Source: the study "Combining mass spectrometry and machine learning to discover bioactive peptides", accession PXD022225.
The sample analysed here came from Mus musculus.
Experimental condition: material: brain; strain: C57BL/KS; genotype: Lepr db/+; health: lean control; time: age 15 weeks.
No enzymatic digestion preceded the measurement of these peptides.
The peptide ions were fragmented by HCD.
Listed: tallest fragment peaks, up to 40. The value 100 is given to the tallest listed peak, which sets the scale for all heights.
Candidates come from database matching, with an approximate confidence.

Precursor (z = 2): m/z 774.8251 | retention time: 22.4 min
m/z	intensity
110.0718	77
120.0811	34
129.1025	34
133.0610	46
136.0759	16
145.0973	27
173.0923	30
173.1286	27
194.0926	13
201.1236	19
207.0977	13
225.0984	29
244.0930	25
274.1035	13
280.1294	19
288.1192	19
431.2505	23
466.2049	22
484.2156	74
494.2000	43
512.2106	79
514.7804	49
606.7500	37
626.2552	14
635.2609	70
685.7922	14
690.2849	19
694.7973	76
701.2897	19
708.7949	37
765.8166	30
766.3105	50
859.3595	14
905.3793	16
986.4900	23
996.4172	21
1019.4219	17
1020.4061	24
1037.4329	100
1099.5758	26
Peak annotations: 133.0610 y1 +N; 280.1294 y2 +F; 690.2849 y6; 1037.4329 y9 +PSY; 173.0923 b2 +TA; 288.1192 b3 +D; 512.2106 b5 +SH; 859.3595 b8 +PSY; 996.4172 b9 +H; 606.7500 b11^2 +TD; 635.2609 b12^2 +G; 708.7949 b13^2 +F; 1019.4219 y9-H2O; 1020.4061 y9-NH3; 494.2000 b5-H2O; 626.2552 b12-H2O^2; 145.0973 a2; 484.2156 a5; 765.8166 precursor-H2O^2; 766.3105 precursor-NH3^2; 225.0984 SH internal; 274.1035 ADS internal; 701.2897 PSYHTD internal; 110.0718 imm(H); 120.0811 imm(F); 136.0759 imm(Y)
Peptide: TADSHPSYHTDGFN
Posterior probability: 99%
PTMs: none; Elemental formula: C66H89N19O25; Calculated monoisotopic mass: 1547.6277 Da; Bonds covered: 8 of 13; Species: Mus musculus; Observed mass: 1547.636 Da; Order taken from the database: T1-A2, S4-H5, P6-Y8, T10-D11